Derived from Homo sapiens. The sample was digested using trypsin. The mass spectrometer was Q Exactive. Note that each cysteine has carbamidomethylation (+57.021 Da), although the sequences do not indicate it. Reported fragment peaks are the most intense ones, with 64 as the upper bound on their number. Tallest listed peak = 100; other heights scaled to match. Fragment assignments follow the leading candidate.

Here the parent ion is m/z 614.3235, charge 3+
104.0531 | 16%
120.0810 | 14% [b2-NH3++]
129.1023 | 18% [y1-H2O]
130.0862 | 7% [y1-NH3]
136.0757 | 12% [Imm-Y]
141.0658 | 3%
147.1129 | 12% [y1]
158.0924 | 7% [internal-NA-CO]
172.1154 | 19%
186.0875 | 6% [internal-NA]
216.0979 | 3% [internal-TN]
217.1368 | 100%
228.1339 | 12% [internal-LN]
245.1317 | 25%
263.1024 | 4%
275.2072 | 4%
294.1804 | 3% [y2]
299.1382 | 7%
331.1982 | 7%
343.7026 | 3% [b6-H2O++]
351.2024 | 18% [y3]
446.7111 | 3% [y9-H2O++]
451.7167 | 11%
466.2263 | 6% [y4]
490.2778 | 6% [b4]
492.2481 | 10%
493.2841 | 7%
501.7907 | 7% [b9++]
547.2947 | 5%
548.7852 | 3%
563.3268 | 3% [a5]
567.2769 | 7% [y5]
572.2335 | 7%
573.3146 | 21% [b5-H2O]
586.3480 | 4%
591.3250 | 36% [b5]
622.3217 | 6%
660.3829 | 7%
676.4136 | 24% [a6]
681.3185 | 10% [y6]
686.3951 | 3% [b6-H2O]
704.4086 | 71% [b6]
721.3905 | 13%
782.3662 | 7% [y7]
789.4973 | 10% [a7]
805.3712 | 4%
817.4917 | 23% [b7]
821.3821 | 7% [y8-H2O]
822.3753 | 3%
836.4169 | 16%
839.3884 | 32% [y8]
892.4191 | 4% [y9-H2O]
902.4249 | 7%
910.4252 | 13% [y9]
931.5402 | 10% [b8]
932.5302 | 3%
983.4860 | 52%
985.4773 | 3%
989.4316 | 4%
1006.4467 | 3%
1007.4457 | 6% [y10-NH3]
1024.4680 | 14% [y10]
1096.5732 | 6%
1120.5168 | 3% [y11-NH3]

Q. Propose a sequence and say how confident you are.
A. RVYATILNAGTNTDGFK [secure]

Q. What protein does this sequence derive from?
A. Fatty acid synthase (FASN, P49327), residues 241 to 257.

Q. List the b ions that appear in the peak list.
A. b4, b5, b6, b7, b8 and b9.

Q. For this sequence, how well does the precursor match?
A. The computed m/z is 614.3232; the error is therefore +0.4 ppm.